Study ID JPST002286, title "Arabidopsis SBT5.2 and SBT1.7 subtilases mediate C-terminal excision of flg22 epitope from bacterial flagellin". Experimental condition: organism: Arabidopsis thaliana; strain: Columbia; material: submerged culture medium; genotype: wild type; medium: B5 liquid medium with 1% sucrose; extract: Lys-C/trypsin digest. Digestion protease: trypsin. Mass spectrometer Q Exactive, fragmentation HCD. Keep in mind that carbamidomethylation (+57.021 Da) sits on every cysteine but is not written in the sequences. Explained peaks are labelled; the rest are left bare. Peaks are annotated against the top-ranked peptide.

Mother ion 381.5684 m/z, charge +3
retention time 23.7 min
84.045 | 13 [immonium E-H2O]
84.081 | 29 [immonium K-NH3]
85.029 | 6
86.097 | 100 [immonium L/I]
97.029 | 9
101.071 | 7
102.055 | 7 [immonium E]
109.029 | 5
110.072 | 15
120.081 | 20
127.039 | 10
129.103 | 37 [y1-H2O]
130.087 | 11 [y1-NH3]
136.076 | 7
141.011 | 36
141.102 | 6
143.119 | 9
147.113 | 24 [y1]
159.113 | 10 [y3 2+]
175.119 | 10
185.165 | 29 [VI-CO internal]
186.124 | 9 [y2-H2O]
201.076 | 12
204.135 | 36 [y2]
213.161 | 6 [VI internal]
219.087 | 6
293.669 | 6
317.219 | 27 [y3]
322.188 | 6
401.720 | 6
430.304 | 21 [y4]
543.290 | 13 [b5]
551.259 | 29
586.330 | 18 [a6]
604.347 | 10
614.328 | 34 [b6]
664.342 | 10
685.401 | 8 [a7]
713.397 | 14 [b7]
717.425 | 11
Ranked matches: {"LRESGAVILGK": "near certain, 99%"}
Elemental formula: C50H91N15O15
Calculated mass: 1141.6819 Da
Precursor error: +1.3 ppm
Matched intensity: 65%
Neutral mass: 1141.683 Da